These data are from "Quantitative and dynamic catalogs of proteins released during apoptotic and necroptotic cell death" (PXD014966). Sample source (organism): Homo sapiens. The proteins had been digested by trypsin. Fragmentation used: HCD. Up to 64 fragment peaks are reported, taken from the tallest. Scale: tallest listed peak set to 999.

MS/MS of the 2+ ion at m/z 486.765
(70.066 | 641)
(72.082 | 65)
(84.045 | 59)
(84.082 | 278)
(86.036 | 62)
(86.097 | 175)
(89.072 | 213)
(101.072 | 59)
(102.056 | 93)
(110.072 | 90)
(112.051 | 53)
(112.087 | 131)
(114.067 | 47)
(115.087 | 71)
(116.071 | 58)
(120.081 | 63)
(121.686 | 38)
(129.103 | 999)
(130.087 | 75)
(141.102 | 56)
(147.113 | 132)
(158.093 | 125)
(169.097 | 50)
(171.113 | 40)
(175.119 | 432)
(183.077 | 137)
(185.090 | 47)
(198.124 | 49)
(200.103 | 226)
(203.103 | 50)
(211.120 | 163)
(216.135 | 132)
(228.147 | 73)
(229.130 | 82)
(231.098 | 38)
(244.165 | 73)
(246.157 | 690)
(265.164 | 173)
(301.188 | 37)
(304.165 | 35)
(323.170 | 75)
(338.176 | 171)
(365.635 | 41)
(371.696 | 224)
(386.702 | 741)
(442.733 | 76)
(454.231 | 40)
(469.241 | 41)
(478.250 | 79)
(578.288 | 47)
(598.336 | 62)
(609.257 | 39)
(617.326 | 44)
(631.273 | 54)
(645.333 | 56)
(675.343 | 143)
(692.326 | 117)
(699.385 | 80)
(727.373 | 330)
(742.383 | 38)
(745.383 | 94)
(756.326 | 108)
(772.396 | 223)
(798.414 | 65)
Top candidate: ARQELEAR, strong
Modified residues: none
Matched intensity: 32%
Cleavages seen: 5 of 7
From protein: AT-rich interactive domain-containing protein 3A (ARID3A, Q99856)
Fragment annotation: 246.157 is y2 | 175.119 is y1 | 727.373 is b6 | 86.097 is imm L/I | 211.120 is b2-NH3 | 112.087 is imm R-NH3 | 158.093 is y1-NH3 | 745.383 is y6 | 102.056 is imm E | 229.130 is y2-NH3 | 699.385 is a6 | 478.250 is parent-NH3²⁺ | 442.733 is y7-NH3²⁺ | 228.147 is b2 | 798.414 is b7 | 598.336 is b5 | 84.045 is imm E-H2O | 101.072 is imm Q | 617.326 is y5